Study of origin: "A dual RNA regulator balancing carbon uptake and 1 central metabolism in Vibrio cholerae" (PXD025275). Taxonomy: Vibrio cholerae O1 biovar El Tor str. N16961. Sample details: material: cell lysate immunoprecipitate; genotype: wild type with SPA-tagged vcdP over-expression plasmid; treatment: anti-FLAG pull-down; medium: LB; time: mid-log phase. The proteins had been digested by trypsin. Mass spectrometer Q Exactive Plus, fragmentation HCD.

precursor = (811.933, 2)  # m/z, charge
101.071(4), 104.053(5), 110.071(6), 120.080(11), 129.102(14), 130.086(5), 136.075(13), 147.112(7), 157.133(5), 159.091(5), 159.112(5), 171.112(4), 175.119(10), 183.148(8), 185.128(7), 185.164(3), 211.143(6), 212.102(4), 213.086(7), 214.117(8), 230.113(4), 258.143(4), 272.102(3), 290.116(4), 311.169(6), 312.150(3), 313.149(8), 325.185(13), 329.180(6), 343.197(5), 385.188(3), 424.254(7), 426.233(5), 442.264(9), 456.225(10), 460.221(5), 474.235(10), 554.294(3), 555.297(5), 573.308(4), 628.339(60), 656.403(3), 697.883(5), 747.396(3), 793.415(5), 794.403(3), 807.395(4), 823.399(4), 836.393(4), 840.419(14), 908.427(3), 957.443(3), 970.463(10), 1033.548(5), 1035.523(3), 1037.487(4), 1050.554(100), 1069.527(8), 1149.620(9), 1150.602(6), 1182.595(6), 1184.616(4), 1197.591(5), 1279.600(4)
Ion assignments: [(104.053, "imm M"), (157.133, "a(2)"), (171.112, "int. AV"), (175.119, "y(1)"), (183.148, "int. PI-CO"), (185.128, "b(2)"), (211.143, "int. PI"), (212.102, "int. PN"), (213.086, "int. PD"), (258.143, "int. SAV"), (290.116, "int. MSA"), (325.185, "int. PNI"), (385.188, "b(4)-H2O"), (456.225, "b(5)-H2O"), (474.235, "b(5)"), (555.297, "b(6)-H2O"), (573.308, "b(6)"), (628.339, "y(5)"), (823.399, "y(7)-NH3"), (840.419, "y(7)"), (1050.554, "y(9)"), (1149.620, "y(10)")]
Candidates: {"ALMSAVPIPDPNIER": "90%"}
Modified residues: none
Theoretical neutral mass: 1621.8498 Da
Explained intensity: 55%
Organism: Vibrio cholerae